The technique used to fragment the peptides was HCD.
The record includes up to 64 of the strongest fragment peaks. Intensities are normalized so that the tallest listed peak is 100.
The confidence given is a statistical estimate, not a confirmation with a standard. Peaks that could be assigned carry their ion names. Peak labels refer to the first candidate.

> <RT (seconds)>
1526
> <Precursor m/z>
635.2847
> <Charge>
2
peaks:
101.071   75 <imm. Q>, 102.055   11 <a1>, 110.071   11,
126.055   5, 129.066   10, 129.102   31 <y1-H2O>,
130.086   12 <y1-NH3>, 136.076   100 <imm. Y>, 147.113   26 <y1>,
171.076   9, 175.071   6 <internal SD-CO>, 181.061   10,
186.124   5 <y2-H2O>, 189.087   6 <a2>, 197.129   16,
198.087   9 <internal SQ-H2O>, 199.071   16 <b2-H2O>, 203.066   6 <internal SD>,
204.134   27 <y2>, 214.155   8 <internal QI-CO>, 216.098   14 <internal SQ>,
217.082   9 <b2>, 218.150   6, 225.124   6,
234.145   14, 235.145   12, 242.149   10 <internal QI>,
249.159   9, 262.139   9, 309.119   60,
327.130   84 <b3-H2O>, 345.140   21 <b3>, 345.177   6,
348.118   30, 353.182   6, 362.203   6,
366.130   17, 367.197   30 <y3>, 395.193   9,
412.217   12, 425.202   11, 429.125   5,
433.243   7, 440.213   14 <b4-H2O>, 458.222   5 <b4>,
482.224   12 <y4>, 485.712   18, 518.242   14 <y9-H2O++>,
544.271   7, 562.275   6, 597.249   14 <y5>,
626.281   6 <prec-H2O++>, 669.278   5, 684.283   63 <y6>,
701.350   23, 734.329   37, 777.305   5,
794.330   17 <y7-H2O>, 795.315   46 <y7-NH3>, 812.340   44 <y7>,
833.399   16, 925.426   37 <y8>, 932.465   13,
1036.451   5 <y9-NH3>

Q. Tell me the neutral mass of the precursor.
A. 1268.555 Da [(m/z − 1.00728) × 2].

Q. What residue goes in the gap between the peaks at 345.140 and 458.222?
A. The distance between the peaks is 113.082, which fits the residue mass of leucine or isoleucine (L/I), 113.084.

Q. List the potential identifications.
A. ESQIQSDDYGK, probability 99%

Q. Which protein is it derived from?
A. Spectrin beta chain, non-erythrocytic 1 (SPTBN1, Q01082), residues 1400 to 1410.